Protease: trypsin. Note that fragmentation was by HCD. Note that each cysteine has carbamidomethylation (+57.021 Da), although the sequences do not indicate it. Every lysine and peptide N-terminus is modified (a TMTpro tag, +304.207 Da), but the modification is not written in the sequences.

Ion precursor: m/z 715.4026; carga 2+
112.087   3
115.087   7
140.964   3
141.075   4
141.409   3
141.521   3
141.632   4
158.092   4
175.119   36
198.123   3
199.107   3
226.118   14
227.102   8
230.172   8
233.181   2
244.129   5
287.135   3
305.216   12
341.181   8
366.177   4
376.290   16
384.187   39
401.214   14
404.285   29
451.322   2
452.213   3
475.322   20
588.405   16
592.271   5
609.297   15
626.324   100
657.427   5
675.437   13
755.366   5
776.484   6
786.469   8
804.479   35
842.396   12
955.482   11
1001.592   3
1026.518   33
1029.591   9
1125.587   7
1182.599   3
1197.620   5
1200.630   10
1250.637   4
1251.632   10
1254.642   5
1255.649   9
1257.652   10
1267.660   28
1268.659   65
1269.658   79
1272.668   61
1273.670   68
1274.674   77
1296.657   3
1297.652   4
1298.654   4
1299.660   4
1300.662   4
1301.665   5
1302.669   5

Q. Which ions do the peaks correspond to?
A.
112.087,imm(R-NH3)
158.092,y1-NH3
175.119,y1
198.123,internal PQ-CO
199.107,internal EP-CO
226.118,internal PQ
227.102,internal EP
287.135,y2-NH3
305.216,whole tag
376.290,a1
384.187,y3-NH3
401.214,y3
404.285,b1
452.213,internal EPQP
475.322,b2
588.405,b3
609.297,y5-NH3
626.324,y5
657.427,b4-H2O
675.437,b4
755.366,y6
776.484,a5
786.469,b5-H2O
804.479,b5
842.396,y7
955.482,y8
1001.592,a7
1026.518,y9
1029.591,b7

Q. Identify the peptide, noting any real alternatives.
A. VALSEPQPER, 99%

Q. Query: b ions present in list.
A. b1, b2, b3, b4, b5 and b7.

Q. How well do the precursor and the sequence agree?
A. theoretical_mz=715.4021; error=+0.6 ppm.